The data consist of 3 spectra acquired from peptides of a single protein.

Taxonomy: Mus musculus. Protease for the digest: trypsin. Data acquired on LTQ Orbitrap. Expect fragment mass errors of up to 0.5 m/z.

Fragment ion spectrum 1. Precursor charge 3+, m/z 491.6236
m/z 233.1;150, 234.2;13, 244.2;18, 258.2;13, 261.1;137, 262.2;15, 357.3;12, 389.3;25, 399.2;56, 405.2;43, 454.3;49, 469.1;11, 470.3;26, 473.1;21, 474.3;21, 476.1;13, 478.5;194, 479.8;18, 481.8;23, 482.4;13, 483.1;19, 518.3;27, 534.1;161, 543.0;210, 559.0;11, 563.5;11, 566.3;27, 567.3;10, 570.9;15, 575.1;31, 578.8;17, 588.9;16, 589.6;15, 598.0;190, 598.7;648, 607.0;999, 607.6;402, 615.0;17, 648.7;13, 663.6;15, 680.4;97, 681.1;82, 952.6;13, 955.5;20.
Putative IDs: {"LFQEPLM[Oxidation]LKIPK": 0.99}
Labelled peaks: {"y5": 598.7, "y8++ +PLM[Oxidation]": 478.5, "y9++ +E": 543.0, "y10++ +Q": 607.0, "y10+++": 405.2, "y11++ +F": 680.4, "y11+++": 454.3, "b2 +LF": 261.1, "b3 +Q": 389.3, "b4 +E": 518.3, "y9-H2O++": 534.1, "y10-H2O++": 598.0, "a2": 233.1}

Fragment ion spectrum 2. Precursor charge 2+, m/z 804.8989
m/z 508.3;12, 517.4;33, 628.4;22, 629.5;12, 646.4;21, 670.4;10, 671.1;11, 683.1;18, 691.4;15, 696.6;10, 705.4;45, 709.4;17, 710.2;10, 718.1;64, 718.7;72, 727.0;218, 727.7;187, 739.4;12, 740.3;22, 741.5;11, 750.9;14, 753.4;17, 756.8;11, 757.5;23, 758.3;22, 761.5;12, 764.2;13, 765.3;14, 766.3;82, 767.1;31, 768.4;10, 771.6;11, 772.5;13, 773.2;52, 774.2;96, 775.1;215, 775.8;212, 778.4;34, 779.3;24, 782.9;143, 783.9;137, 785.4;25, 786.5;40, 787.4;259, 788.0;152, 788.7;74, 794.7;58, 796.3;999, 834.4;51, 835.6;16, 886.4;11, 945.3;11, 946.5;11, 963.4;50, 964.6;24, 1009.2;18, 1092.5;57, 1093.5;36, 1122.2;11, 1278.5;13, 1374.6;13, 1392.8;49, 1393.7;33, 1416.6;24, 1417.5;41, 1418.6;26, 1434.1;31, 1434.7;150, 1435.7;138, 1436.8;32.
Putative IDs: {"RLYGTNEEEWRR": 0.99}
Labelled peaks: {"y3 +WRR": 517.4, "y4 +E": 646.4, "y11++": 727.0, "b6": 705.4, "b7 +E": 834.4, "b8 +E": 963.4, "b9 +E": 1092.5, "b11 +WR": 1434.7, "y4-H2O": 628.4, "y5-H2O": 757.5, "b11-H2O": 1416.6, "b11-NH3": 1417.5, "parent-H2O++": 796.3, "y4-H2O isotope": 629.5, "b7 isotope": 835.6, "b9 isotope": 1093.5, "b11-NH3 isotope": 1418.6, "b11 isotope": 1435.7}

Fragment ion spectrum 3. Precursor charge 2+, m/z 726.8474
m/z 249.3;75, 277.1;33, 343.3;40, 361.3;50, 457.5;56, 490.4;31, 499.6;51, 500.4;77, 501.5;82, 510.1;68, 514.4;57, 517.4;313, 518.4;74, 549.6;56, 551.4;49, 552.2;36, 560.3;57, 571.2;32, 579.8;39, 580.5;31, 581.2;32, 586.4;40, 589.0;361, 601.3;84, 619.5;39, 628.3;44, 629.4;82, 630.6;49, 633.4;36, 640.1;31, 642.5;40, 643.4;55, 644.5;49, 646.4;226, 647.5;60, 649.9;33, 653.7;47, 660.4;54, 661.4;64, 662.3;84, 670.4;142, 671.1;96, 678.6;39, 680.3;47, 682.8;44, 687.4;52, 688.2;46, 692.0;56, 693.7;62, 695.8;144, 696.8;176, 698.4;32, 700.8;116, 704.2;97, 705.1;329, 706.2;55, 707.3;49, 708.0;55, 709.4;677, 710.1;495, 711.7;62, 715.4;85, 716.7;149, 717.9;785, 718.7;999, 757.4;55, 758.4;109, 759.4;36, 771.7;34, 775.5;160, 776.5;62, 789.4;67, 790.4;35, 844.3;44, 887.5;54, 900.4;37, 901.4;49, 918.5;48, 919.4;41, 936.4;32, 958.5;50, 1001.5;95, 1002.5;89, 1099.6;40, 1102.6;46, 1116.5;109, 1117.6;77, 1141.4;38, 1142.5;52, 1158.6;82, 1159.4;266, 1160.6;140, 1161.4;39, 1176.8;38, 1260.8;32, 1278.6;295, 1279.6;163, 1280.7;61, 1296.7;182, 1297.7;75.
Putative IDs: {"LYGTNEEEWRR": 0.99}
Labelled peaks: {"y3 +WRR": 517.4, "y4 +E": 646.4, "y5 +E": 775.5, "y9++": 589.0, "y10++ +Y": 670.4, "b2 +LY": 277.1, "b8": 936.4, "b10 +WR": 1278.6, "y3-NH3": 500.4, "y4-H2O": 628.3, "y4-NH3": 629.4, "y5-H2O": 757.4, "y5-NH3": 758.4, "y6-NH3": 887.5, "y7-NH3": 1001.5, "y8-NH3": 1102.6, "y9-H2O": 1158.6, "y9-NH3": 1159.4, "b6-H2O": 660.4, "b7-H2O": 789.4, "b8-H2O": 918.5, "a2": 249.3, "parent-H2O++": 717.9, "parent-NH3++": 718.7, "y3 isotope": 518.4, "y4 isotope": 647.5, "y5-NH3 isotope": 759.4, "y5 isotope": 776.5, "y9-NH3 isotope": 1160.6, "b10 isotope": 1279.6}

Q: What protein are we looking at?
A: Procathepsin L (Ctsl, P06797).

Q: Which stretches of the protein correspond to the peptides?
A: RLYGTNEEEWRR (38-49), LYGTNEEEWRR (39-49), LFQEPLMLKIPK (105-116).

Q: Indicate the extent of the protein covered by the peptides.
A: 24 out of 334 residues (7%).